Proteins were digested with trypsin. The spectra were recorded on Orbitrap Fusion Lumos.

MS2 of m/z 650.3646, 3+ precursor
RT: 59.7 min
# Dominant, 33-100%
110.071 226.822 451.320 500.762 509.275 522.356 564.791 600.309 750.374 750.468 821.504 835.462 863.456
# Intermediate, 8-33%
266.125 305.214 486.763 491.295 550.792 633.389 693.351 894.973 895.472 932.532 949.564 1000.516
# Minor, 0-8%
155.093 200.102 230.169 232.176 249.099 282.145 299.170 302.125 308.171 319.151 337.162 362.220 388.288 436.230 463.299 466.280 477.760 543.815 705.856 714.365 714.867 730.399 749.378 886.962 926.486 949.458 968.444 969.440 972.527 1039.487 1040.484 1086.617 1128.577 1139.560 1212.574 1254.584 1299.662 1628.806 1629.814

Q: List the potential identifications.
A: [TMTpro]-WSDGLHQAVEAK[TMTpro]
Match confidence: almost certain
Also possible: none

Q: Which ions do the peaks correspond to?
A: y1+ 451.320 | y2+ 522.356 | y4+ 750.468 | y5+ 821.504 | y6+ 949.564 | y7+ 1086.617 | y7++ 543.815 | b1+ 491.295 | b3+ 693.351 | b4+ 750.374 | b5+ 863.456 | b6+ 1000.516 | b6++ 500.762 | b7+ 1128.577 | b7++ 564.791 | b8++ 600.309 | b10++ 714.365 | y3-H2O+ 633.389 | y6-NH3+ 932.532 | y6-H2O++ 466.280 | b10-NH3++ 705.856 | a1+ 463.299 | a5+ 835.462 | a6+ 972.527 | QA internal 200.102 | HQ internal 266.125 | QAV internal 299.170 | GLH internal 308.171 | HQA internal 337.162 | GLHQ internal 436.230 | imm H 110.071 | tag ion 305.214 | b10++ iso1 714.867